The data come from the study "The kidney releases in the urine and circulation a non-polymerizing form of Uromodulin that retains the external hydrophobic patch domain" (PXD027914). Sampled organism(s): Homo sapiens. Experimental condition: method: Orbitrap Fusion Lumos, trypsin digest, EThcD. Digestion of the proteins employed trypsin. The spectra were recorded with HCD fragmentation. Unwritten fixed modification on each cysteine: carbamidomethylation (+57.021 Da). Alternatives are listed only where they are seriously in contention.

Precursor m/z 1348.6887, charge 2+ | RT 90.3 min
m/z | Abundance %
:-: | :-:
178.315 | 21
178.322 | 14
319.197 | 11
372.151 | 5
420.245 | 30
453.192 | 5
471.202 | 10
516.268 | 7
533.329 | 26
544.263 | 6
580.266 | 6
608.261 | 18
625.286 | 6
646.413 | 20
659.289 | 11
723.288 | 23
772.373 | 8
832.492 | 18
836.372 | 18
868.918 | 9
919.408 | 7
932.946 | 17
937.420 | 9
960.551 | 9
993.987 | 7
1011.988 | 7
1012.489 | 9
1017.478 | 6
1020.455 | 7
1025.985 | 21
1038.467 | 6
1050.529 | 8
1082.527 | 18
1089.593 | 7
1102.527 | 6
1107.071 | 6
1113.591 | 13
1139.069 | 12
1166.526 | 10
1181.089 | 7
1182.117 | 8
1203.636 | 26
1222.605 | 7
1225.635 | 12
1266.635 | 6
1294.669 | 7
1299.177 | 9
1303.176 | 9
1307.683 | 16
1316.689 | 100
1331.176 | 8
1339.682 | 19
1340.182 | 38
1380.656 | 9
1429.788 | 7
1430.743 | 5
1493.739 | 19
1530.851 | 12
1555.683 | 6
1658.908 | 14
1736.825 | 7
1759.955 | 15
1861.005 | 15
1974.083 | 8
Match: M(ox)VSHHN(deam)LTTGATLINEQWLLTTAK
Probability: 98%
Also possible: none found
Formula: C118H190N32O38S
Precursor mass error: -0.4 ppm
Backbone bonds with an ion: 18 of 23
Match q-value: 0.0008
Observed mass: 2695.363 Da
Peak labels: {"y_3": 319.197, "internal NEQ": 372.151, "y_4": 420.245, "b_4-H2O": 453.192, "b_4": 471.202, "y_5": 533.329, "b_5-CH4SO": 544.263, "a_5": 580.266, "b_5": 608.261, "b_12-H2O 2+": 625.286, "y_6": 646.413, "b_6-CH4SO": 659.289, "b_6": 723.288, "b_7-CH4SO": 772.373, "y_7": 832.492, "b_7": 836.372, "b_16 2+": 868.918, "b_8-H2O": 919.408, "b_17 2+": 932.946, "b_8": 937.420, "y_8": 960.551, "b_18-NH3 2+": 1017.478, "b_9-H2O": 1020.455, "b_18 2+": 1025.985, "b_9": 1038.467, "b_19 2+": 1082.527, "y_9": 1089.593, "b_11-CH4SO": 1102.527, "y_20 2+": 1113.591, "b_20 2+": 1139.069, "b_11": 1166.526, "b_21-NH3 2+": 1181.089, "y_21 2+": 1182.117, "y_10": 1203.636, "y_22 2+": 1225.635, "b_23-H2O 2+": 1266.635, "parent-CH4SO 2+": 1316.689, "parent-H2O 2+": 1339.682, "parent-NH3 2+": 1340.182, "b_13": 1380.656, "b_14": 1493.739, "y_13": 1530.851, "y_15": 1658.908, "b_16": 1736.825, "y_16": 1759.955, "y_17": 1861.005, "y_18": 1974.083}